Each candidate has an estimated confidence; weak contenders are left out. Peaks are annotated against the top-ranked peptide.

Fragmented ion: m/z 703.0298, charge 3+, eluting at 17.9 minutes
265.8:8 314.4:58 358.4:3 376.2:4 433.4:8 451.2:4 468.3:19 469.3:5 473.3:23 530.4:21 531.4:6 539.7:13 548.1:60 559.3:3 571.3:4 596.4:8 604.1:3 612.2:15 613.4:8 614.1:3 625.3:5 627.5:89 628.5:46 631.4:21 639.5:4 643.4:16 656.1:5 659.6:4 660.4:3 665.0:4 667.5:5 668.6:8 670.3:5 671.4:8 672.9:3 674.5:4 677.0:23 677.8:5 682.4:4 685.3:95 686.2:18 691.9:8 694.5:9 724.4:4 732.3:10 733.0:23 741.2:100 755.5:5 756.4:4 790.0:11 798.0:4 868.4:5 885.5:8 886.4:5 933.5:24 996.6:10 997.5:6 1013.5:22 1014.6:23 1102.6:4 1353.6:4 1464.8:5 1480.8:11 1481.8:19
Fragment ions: 265.8 = y(3)^2, 314.4 = y(4)^2, 376.2 = y(1), 433.4 = y(2), 530.4 = y(3), 531.4 = y(3)+i, 548.1 = y(8)^2, 612.2 = y(9)^2, 625.3 = b(6)-H2O, 627.5 = y(4), 628.5 = y(4)+i, 643.4 = b(6), 677.0 = b(12)^2, 733.0 = y(11)^2, 741.2 = b(13)^2, 755.5 = y(5), 885.5 = b(8), 886.4 = b(8)+i, 1013.5 = b(9), 1464.8 = y(11), 1480.8 = b(13)
Proposed sequence: LGTNQENQQPNQQPPGK[TMT6plex]
Confidence in the match: firm, 99%
Elemental formula: C85[13C]4H144N27[15N]O31 | Share of listed intensity explained: 55% | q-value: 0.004 | Source protein: Kinesin-like protein KIF20A (KIF20A, O95235) | Protein positions: 830-846 | Precursor neutral mass: 2106.068 Da | Residues whose order the peaks leave open: L1-E6, N7-Q8, P10-Q12

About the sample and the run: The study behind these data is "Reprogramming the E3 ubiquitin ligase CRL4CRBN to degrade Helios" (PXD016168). The sample originates from Homo sapiens. Sample details: run type: fraction series; strain: Jurkat; material: cells; health: T-cell acute lymphoblastic leukemia cell line; time: 4 hours; tmt channels: vehicle (DMSO) x3, ALV1 1 µM, ALV2 1 µM; fraction: 18. Enzyme used for proteolysis: trypsin. Instrument and fragmentation method: Orbitrap Fusion Lumos, CID. The fragment scans are low resolution (about ±0.5 m/z).